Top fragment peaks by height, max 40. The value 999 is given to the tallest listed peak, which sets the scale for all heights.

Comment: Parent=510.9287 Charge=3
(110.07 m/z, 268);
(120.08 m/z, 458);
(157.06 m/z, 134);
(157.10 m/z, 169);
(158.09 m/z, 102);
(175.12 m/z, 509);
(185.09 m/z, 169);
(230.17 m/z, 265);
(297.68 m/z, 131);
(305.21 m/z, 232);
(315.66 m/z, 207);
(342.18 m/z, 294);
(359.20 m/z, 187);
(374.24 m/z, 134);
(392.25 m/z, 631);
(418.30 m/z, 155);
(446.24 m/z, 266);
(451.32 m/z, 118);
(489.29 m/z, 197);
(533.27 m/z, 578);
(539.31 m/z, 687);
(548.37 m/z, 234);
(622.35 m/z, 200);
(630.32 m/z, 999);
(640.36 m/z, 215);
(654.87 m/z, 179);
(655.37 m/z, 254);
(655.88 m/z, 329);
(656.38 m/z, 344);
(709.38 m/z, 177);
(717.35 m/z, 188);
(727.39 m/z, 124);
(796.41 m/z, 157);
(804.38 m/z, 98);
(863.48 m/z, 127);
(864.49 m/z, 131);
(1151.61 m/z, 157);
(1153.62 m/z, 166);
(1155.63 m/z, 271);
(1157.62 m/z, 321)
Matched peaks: 175.12: y1 +R, 359.20: y3 +PS, 446.24: y4 +S, 533.27: y5 +S, 630.32: y6 +P, 315.66: y6^2, 717.35: y7 +S, 804.38: y8 +S, 392.25: b1 +[TMTpro]-S, 539.31: b2 +F, 640.36: b3 +T, 727.39: b4 +S, 158.09: y1-NH3, 342.18: y3-NH3, 622.35: b3-H2O, 709.38: b4-H2O, 796.41: b5-H2O, 157.10: internal-SP-CO, 185.09: internal-SP, 120.08: Imm-F, 305.21: tag ion
Putative peptide: [TMTpro]-SFTSSSPSSPSR
Chance of being right: 0.99
Competing matches: -
Monoisotopic mass: 1529.7646 Da
Share of listed intensity explained: 63%
Backbone bonds with an ion: 10 of 11
Protein match: Sorbin and SH3 domain-containing protein 2 (SORBS2, O94875)
Protein positions: 294-305
Species: Homo sapiens
Order not shown by the fragments: P10-S11

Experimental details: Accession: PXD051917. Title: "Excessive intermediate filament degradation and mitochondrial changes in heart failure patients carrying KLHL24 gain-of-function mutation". The sample analysed here came from Homo sapiens. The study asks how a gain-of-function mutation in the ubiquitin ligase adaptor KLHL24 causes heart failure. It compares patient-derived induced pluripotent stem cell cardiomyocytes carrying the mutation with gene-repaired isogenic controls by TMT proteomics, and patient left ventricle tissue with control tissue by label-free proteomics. Proteolysis was carried out with trypsin. Acquisition details: instrument Orbitrap Exploris 480, fragmentation HCD.